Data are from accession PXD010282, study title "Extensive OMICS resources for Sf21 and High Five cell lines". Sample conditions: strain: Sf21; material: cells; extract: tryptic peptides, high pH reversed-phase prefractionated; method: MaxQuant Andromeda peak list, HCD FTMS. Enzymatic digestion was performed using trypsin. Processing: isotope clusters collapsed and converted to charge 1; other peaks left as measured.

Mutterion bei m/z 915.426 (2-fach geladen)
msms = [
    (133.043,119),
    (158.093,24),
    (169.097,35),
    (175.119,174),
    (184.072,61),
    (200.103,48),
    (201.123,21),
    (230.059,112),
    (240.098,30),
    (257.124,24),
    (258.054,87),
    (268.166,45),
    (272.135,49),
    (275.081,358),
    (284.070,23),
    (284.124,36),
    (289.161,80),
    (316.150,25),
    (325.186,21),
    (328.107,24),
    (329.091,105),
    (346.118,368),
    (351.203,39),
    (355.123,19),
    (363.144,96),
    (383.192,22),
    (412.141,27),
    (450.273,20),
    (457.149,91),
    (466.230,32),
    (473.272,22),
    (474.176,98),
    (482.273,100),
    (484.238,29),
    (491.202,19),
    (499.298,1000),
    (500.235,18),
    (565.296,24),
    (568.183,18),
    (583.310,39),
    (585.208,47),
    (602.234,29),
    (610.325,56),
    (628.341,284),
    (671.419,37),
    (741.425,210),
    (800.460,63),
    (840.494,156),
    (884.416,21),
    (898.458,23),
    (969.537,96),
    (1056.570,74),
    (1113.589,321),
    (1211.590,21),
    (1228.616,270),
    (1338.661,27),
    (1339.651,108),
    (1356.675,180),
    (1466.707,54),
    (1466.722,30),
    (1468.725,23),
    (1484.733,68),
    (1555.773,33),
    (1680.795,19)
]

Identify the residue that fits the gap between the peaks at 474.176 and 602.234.
Delta = 128.058; match: glutamine (Q) (residue mass 128.059).

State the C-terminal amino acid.
Arginine [R].

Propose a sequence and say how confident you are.
C[Carbamidomethyl]NAQQDGSEVIEPINR
Posterior probability: 0.99
Lower-ranked matches: none

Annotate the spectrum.
133.043 is a1; 158.093 is y1-NH3; 175.119 is y1; 200.103 is int(AQ); 257.124 is int(QQ); 258.054 is b2-NH3; 272.135 is y2-NH3; 275.081 is b2; 289.161 is y2; 316.150 is int(SEV); 325.186 is int(PIN); 328.107 is b3-H2O; 329.091 is b3-NH3; 346.118 is b3; 457.149 is b4-NH3; 474.176 is b4; 482.273 is y4-NH3; 499.298 is y4; 585.208 is b5-NH3; 602.234 is b5; 610.325 is y5-H2O; 628.341 is y5; 741.425 is y6; 840.494 is y7; 969.537 is y8; 1056.570 is y9; 1113.589 is y10; 1211.590 is y11-NH3; 1228.616 is y11; 1338.661 is y12-H2O; 1339.651 is y12-NH3; 1356.675 is y12; 1466.722 is y13-H2O; 1484.733 is y13; 1555.773 is y14